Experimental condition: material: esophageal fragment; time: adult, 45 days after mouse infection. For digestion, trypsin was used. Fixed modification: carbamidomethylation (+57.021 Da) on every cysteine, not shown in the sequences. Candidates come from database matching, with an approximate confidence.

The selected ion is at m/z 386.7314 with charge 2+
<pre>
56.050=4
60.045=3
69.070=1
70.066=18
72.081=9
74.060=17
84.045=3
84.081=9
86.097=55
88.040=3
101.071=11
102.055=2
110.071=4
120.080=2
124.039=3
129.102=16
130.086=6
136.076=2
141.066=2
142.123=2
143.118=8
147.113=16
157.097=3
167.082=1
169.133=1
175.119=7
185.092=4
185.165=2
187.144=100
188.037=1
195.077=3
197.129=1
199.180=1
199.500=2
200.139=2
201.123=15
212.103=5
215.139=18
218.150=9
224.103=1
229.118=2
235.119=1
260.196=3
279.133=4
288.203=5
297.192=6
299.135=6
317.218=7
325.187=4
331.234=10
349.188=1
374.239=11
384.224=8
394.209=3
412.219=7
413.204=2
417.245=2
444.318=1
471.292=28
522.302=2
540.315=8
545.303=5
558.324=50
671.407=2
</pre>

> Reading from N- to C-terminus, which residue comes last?
K, lysine.

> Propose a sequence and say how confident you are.
  TLSPGGLK - 99%

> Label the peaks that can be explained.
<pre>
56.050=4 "?"
60.045=3 "immonium S"
69.070=1 "?"
70.066=18 "immonium P"
72.081=9 "?"
74.060=17 "a1"
84.045=3 "?"
84.081=9 "immonium K-NH3"
86.097=55 "immonium L/I"
88.040=3 "?"
101.071=11 "?"
102.055=2 "?"
110.071=4 "?"
120.080=2 "?"
124.039=3 "?"
129.102=16 "y1-H2O"
130.086=6 "y1-NH3"
136.076=2 "?"
141.066=2 "?"
142.123=2 "?"
143.118=8 "?"
147.113=16 "y1"
157.097=3 "SP-CO internal"
167.082=1 "SP-H2O internal"
169.133=1 "?"
175.119=7 "?"
185.092=4 "SP internal"
185.165=2 "?"
187.144=100 "a2"
188.037=1 "?"
195.077=3 "?"
197.129=1 "b2-H2O"
199.180=1 "?"
199.500=2 "?"
200.139=2 "?"
201.123=15 "LS internal"
212.103=5 "PGG internal"
215.139=18 "b2"
218.150=9 "?"
224.103=1 "?"
229.118=2 "?"
235.119=1 "?"
260.196=3 "y2"
279.133=4 "?"
288.203=5 "?"
297.192=6 "?"
299.135=6 "SPGG internal"
317.218=7 "y3"
325.187=4 "PGGL internal"
331.234=10 "?"
349.188=1 "?"
374.239=11 "y4"
384.224=8 "?"
394.209=3 "?"
412.219=7 "?"
413.204=2 "?"
417.245=2 "?"
444.318=1 "?"
471.292=28 "y5"
522.302=2 "?"
540.315=8 "y6-H2O"
545.303=5 "?"
558.324=50 "y6"
671.407=2 "y7"
</pre>

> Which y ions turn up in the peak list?
y1, y2, y3, y4, y5, y6 and y7.

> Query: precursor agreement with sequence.
Calc. m/z 386.7318, error -1.0 ppm.

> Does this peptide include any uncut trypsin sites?
Missed sites: 0.